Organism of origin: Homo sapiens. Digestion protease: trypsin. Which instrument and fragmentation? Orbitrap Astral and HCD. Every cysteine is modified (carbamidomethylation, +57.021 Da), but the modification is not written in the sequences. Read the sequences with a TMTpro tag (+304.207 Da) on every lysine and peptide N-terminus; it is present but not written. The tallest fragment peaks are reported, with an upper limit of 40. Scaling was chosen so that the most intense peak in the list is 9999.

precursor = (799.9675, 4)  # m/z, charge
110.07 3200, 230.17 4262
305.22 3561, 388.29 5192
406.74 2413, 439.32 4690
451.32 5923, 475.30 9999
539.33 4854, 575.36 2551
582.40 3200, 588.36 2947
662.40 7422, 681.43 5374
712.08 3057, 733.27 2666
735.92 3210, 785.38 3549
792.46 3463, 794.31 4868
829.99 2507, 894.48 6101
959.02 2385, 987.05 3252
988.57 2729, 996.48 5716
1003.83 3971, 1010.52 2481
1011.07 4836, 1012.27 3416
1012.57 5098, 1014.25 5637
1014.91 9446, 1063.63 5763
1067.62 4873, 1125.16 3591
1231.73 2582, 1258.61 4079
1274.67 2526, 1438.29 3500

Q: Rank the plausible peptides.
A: KPDQVFQSYKPGEVMVK
Estimated confidence: 99%

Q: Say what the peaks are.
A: 305.22 [cleaved tag], 451.32 [y1], 475.30 [b3²⁺], 539.33 [b4²⁺], 662.40 [b6²⁺], 681.43 [y3], 712.08 [b10³⁺], 829.99 [y9²⁺], 1011.07 [y12²⁺], 1063.63 [y7], 1067.62 [b10²⁺]

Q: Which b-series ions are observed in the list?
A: b3, b4, b6 and b10.

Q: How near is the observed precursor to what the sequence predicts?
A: The computed m/z is 799.9691; the error is therefore -2.0 ppm.

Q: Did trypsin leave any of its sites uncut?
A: No missed cleavages.